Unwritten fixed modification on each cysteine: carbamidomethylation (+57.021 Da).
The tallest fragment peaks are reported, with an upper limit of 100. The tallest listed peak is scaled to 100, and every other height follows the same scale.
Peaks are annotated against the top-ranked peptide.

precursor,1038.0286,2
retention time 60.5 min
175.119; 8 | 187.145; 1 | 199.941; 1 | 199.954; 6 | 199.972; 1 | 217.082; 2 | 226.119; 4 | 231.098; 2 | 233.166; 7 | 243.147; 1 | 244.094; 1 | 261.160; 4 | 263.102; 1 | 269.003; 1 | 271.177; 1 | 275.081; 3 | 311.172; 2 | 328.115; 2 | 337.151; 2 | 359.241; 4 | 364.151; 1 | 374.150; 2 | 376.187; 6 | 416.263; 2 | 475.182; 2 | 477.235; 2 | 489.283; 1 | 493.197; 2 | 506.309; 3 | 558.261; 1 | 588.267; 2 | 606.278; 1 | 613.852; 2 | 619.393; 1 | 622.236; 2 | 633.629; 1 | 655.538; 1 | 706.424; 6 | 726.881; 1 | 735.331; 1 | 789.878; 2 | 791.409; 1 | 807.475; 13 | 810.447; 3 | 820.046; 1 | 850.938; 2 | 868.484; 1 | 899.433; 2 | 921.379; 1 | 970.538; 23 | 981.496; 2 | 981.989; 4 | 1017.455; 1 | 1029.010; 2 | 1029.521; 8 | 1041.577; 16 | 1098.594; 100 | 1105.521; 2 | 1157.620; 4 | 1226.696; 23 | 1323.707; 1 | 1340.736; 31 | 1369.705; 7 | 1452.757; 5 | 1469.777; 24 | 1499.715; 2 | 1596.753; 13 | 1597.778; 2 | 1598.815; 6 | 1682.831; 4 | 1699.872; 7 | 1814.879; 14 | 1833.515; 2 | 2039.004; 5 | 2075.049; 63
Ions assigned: 175.119 = y1 +R, 359.241 = y3 +AI, 506.309 = y4 +F, 619.393 = y5 +L, 706.424 = y6 +S, 807.475 = y7 +T, 970.538 = y8 +Y, 1041.577 = y9 +A, 1098.594 = y10 +G, 1226.696 = y11 +K, 613.852 = y11 2+, 1340.736 = y12 +N, 1469.777 = y13 +E, 1598.815 = y14 +E, 1699.872 = y15 +T, 1814.879 = y16 +D, 981.496 = y17 2+ +F, 261.160 = b2 +IF, 376.187 = b3 +D, 477.235 = b4 +T, 606.278 = b5 +E, 1105.521 = b10, 271.177 = y2-NH3, 489.283 = y4-NH3, 1323.707 = y12-NH3, 1452.757 = y13-NH3, 726.881 = y13-NH3 2+, 791.409 = y14-NH3 2+, 1682.831 = y15-NH3, 899.433 = y16-NH3 2+, 243.147 = b2-H2O, 588.267 = b5-H2O, 1017.455 = b9-NH3, 233.166 = a2, 1029.521 = precursor-NH3 2+, 2075.049 = precursor, 217.082 = internal DT, 231.098 = internal TE, 244.094 = internal EN, 263.102 = internal FD, 364.151 = internal FDT, 493.197 = internal FDTE
Putative peptide: IFDTEENKGAYTSLFAIR
Probability correct: 99%
PTMs: none
Calculated monoisotopic mass: 2074.0371 Da
Source protein: Uncharacterized protein (TPHV1_30160, A0A0B7GZ68)
Precursor neutral mass: 2074.043 Da
Order not fixed by the main ion series: A16-I17

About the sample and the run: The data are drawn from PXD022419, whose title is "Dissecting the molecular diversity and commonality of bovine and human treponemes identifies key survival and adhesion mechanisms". The enzyme used for digestion was trypsin. Instrument used: Q Exactive.